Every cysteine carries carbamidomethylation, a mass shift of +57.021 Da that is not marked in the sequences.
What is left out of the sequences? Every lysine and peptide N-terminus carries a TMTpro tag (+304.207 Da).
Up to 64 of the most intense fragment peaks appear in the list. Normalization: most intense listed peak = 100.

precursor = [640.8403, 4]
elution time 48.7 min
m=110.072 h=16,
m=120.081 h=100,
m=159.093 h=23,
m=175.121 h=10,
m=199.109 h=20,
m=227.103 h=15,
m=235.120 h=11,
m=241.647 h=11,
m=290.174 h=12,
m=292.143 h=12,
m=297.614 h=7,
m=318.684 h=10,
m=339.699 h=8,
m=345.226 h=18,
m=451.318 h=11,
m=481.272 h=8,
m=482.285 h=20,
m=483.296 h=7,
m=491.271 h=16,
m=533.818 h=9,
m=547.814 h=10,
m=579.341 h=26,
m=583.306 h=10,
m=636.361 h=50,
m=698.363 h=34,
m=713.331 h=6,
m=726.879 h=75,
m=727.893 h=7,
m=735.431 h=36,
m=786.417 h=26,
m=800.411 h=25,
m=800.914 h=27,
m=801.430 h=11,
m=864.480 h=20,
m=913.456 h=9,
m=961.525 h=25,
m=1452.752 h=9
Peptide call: YDRLEIWDGFPEVGPHIGR
Certainty: secure
Modifications: only the fixed ones; Theoretical neutral mass: 2559.3195 Da; Cleavages seen: 13 of 18; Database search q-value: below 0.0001; Source protein: Neuropilin-1 (Nrp1, P97333); Position in protein: 208-226; Taxon: Mus musculus; Neutral mass: 2559.332 Da
Ions assigned:
175.121 → y1
345.226 → y3
482.285 → y4
241.647 → y4^2
579.341 → y5
290.174 → y5^2
636.361 → y6
318.684 → y6^2
735.431 → y7
864.480 → y8
961.525 → y9
481.272 → y9^2
583.306 → b2
491.271 → b5^2
547.814 → b6^2
698.363 → b8^2
1452.752 → b9
726.879 → b9^2
800.411 → b10^2
913.456 → b12^2
199.109 → int. PE-CO
227.103 → int. PE
235.120 → int. PH
292.143 → int. GPH
110.072 → immonium H
120.081 → immonium F
159.093 → immonium W
800.914 → b10^2 M+1

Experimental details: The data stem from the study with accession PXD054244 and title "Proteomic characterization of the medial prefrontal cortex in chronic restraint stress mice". The analysed material came from Mus musculus. Proteolytic enzyme: trypsin. Acquisition was done on Orbitrap Fusion Lumos.